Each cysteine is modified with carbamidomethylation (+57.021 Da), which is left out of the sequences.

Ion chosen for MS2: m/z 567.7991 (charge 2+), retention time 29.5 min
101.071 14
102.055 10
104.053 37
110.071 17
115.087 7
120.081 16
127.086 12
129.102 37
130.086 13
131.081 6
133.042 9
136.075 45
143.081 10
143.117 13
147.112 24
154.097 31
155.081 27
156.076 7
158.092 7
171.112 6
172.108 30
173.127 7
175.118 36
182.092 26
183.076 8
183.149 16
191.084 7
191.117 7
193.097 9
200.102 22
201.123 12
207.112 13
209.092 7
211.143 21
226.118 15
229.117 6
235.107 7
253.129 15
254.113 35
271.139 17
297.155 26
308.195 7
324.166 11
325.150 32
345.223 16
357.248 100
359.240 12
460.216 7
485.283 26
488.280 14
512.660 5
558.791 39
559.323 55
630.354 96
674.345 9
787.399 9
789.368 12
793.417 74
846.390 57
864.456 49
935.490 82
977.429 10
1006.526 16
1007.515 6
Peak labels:
* 175.12 = y1
* 359.24 = y3
* 488.28 = y4
* 559.32 = y5
* 630.35 = y6
* 793.42 = y7
* 864.46 = y8
* 935.49 = y9
* 1006.53 = y10
* 200.10 = b2
* 271.14 = b3
* 158.09 = y1-NH3
* 182.09 = b2-H2O
* 183.08 = b2-NH3
* 253.13 = b3-H2O
* 254.11 = b3-NH3
* 324.17 = b4-H2O
* 325.15 = b4-NH3
* 101.07 = a1
* 172.11 = a2
* 558.79 = precursor-H2O(2+)
* 115.09 = int AA-CO
* 143.08 = int AA
* 207.11 = int AY-CO
* 235.11 = int AY
* 102.06 = imm E
* 136.08 = imm Y
Top hit: QAAAYAAELAR
Match confidence: 99%
Modified residues: none
Formula: C49H79N15O16
Monoisotopic mass: 1133.5829 Da
Precursor error: +0.6 ppm
Bonds covered: 9 of 10
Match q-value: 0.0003
From protein: Uncharacterized protein LOC116296441 (LOC116296441, A0A6P8HYA7)

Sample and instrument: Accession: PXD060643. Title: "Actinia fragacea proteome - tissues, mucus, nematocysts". The sample comes from Actinia fragacea. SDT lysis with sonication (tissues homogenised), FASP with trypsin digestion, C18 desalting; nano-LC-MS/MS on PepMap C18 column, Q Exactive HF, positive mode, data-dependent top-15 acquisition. Conditions of this sample: extract: SDT buffer protein extract, trypsin digest. Protease for the digest: trypsin. The peptides were measured on Q Exactive HF.